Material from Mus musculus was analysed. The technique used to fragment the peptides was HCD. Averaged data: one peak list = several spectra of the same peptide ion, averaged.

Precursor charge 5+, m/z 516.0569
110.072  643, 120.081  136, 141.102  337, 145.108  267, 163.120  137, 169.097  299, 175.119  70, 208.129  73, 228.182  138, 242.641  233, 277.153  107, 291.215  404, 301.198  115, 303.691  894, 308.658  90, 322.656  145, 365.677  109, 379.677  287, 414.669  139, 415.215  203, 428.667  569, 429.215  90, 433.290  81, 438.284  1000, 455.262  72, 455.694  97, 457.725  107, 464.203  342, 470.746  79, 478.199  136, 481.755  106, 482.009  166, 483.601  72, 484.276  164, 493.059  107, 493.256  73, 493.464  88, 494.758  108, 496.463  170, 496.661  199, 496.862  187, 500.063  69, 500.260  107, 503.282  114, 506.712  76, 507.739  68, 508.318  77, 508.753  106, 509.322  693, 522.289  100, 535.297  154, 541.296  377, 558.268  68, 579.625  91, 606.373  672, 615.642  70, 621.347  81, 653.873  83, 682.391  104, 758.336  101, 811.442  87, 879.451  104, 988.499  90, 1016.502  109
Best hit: (itraq4)-RNS(ph)C(cam)NVGGGSGGSFK(itraq4)HPAFK(itraq4) - firm, 99%
PTMs: an iTRAQ 4-plex tag on the N-terminus, phosphorylation on S3, carbamidomethylation on C4, an iTRAQ 4-plex tag on K15 and an iTRAQ 4-plex tag on K20
Elemental formula: C99[13C]9H171N33[15N]3O33PS
Residues the ladder does not order: R1-N2, S3-N5, G12-F14, K15-H16
Ion assignments: 110.07 Imm-H, 120.08 Imm-F, 141.10 int. PA-CO, 145.11 tag ion, 169.10 int. PA, 208.13 b2^2, 242.64 b3-H3PO4^2, 291.22 y1, 303.69 y4^2, 322.66 b4-H3PO4^2, 379.68 b5-H3PO4^2, 428.67 b5^2, 429.22 b6-H3PO4^2, 438.28 y2, 455.26 y10^3, 457.73 b7-H3PO4^2, 478.20 b6^2, 484.28 y11^3, 496.46 p-H3PO4^5, 496.66 p-H3PO4^5 isotope, 496.86 p-H3PO4^5 2nd isotope, 503.28 y12^3, 506.71 b7^2, 508.32 y6^2, 509.32 y3, 522.29 y13^3, 541.30 y14^3, 606.37 y4, 653.87 y9^2, 682.39 y10^2, 811.44 y14^2